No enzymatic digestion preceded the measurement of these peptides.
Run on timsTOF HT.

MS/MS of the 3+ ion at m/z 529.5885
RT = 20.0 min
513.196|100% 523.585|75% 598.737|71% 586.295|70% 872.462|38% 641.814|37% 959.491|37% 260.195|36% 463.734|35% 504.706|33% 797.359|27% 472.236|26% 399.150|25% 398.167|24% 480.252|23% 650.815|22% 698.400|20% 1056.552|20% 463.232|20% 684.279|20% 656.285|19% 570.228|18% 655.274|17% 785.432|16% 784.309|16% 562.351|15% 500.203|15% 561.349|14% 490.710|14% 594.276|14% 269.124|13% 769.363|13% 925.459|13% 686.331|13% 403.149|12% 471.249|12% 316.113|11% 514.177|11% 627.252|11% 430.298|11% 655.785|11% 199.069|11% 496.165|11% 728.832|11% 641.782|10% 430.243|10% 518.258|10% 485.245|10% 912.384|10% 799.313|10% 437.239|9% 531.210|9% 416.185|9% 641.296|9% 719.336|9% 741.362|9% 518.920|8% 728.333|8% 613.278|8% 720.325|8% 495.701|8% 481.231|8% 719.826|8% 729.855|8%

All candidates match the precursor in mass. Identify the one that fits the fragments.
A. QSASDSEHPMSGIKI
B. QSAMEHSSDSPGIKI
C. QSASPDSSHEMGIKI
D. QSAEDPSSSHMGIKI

Choice D (QSAEDPSSSHMGIKI). b and y ions matched: 6 for A, 7 for B, 7 for C and 16 for D.

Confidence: 99%
Fragment assignments: 260.195 -> y2, 430.298 -> y4, 561.349 -> y5, 698.400 -> y6, 785.432 -> y7, 872.462 -> y8, 959.491 -> y9, 480.252 -> y9^2, 1056.552 -> y10, 586.295 -> y11^2, 650.815 -> y12^2, 686.331 -> y13^2, 729.855 -> y14^2, 416.185 -> b4, 531.210 -> b5, 728.333 -> b14^2, 471.249 -> y9-H2O^2, 641.814 -> y12-H2O^2, 199.069 -> b2-NH3, 269.124 -> b3-H2O, 398.167 -> b4-H2O, 399.150 -> b4-NH3, 513.196 -> b5-H2O, 514.177 -> b5-NH3, 784.309 -> b8-H2O, 504.706 -> b10-H2O^2, 570.228 -> b11-H2O^2, 598.737 -> b12-H2O^2, 655.274 -> b13-H2O^2, 719.336 -> b14-H2O^2, 719.826 -> b14-NH3^2, 523.585 -> prec-H2O^3, 316.113 -> internal AED, 403.149 -> internal SAED, 627.252 -> internal PSSSHM, 720.325 -> b14-NH3^2 isotope, 728.832 -> b14^2 isotope